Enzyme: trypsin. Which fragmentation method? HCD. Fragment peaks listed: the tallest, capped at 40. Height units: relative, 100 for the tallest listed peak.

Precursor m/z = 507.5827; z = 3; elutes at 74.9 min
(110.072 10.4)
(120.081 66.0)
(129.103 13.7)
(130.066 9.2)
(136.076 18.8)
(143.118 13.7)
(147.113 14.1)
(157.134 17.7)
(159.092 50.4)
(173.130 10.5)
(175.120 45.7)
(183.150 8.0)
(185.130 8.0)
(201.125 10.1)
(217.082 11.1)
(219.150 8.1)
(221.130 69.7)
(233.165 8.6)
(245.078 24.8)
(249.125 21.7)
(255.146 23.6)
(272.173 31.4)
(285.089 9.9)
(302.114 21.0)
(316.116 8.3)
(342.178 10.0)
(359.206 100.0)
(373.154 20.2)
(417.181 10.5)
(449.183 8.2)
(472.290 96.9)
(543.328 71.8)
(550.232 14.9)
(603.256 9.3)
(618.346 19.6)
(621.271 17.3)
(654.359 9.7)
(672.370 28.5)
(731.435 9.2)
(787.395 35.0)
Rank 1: TFWDALDEAISPR
Confidence: firm
PTMs: none
Monoisotopic mass: 1519.7307 Da
Precursor mass error: -2.9 ppm
Share of listed intensity explained: 85%
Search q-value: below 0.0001
Neutral mass: 1519.726 Da
Order taken from the database: T1-F2, W3-D4
Ions assigned: 359.21 is y3; 472.29 is y4; 543.33 is y5; 221.13 is a2; 120.08 is Imm-F; 159.09 is Imm-W; 175.12 is y1; 787.40 is y7; 272.17 is y2; 672.37 is y6; 245.08 is internal DE; 255.15 is y2-NH3; 249.13 is b2; 302.11 is internal WD; 373.15 is internal WDA; 157.13 is internal AL-CO; 621.27 is b5; 550.23 is b4; 217.08 is internal DE-CO; 173.13 is internal IS-CO; 201.13 is internal IS; 342.18 is y3-NH3; 654.36 is y6-H2O; 603.26 is b5-H2O; 316.12 is internal DEA; 449.18 is internal FWD; 185.13 is internal AL